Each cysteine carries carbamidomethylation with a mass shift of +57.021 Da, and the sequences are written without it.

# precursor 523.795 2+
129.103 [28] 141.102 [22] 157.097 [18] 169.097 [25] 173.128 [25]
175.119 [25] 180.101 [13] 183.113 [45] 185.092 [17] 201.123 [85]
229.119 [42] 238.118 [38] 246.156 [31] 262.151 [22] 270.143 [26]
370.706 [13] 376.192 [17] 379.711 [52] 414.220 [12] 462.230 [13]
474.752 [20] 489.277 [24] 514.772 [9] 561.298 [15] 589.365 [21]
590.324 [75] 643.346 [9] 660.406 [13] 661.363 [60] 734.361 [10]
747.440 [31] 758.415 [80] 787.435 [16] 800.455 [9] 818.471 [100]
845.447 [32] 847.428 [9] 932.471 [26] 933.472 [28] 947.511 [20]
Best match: VEASATLTVR (confident, 99%)
Elemental formula: C44H79N13O16 | Intensity explained: 29% | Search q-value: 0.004 | Precursor neutral mass: 1045.575 Da
Fragment ions: 175.119: y(1) | 589.365: y(5) | 660.406: y(6) | 747.440: y(7) | 818.471: y(8) | 947.511: y(9) | 229.119: b(2) | 800.455: y(8)-H2O | 201.123: a(2)

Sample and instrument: The study's record names Mus musculus and Rattus norvegicus. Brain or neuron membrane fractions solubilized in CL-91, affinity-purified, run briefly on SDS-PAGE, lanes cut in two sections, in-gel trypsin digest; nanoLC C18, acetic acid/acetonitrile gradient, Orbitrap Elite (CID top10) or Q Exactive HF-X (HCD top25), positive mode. Sample details: genotype: T178B knockdown (shRNA); treatment: affinity purification with anti-PTPRS; method: Q Exactive HF-X, HCD top25. The proteins were cleaved with trypsin.